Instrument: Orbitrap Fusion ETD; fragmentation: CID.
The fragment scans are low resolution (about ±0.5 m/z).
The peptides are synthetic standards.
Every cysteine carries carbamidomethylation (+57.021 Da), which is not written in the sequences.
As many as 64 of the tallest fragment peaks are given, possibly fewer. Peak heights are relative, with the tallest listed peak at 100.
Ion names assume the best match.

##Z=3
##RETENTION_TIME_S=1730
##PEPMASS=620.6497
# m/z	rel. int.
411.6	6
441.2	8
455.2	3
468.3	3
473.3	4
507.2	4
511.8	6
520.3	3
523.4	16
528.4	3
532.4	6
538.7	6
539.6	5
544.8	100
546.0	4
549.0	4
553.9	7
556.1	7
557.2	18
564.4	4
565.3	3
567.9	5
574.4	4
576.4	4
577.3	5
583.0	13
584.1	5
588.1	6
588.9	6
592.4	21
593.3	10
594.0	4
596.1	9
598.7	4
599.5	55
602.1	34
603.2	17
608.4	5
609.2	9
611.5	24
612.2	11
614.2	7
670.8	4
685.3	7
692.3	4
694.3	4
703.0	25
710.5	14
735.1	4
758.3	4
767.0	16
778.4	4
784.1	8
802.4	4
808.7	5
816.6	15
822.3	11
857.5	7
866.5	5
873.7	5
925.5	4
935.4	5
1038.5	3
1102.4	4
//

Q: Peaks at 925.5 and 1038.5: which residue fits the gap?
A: The observed gap, 113.0, agrees with the residue mass of leucine or isoleucine (L/I), 113.1.

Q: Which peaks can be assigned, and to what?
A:
441.2 y3+ +FM[+15.9949]K
556.1 y4+ +D
685.3 y5+ +E
822.3 y6+ +H
935.4 y7+ +I
703.0 y11++
767.0 y12++ +K
816.6 y13++ +V
544.8 y13+++
583.0 y14+++ +D
925.5 b8+
1038.5 b9+ +I
710.5 b12++ +HED
523.4 y8-H2O++ or b13+++

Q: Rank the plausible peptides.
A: IDVKNNLQIHEDFM[+15.9949]K (almost certain)

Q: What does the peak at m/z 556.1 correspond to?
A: The annotation at m/z 556.1 is y4+, which stands for the last 4 residues (DFMK), charge 1+.

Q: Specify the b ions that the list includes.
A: b8, b9 and b12.

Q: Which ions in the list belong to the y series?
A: y3, y4, y5, y6, y7, y11, y12, y13 and y14.

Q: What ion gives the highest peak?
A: Identity of m/z 544.8: y13+++ - the last 13 residues (VKNNLQIHEDFMK), charge 3+.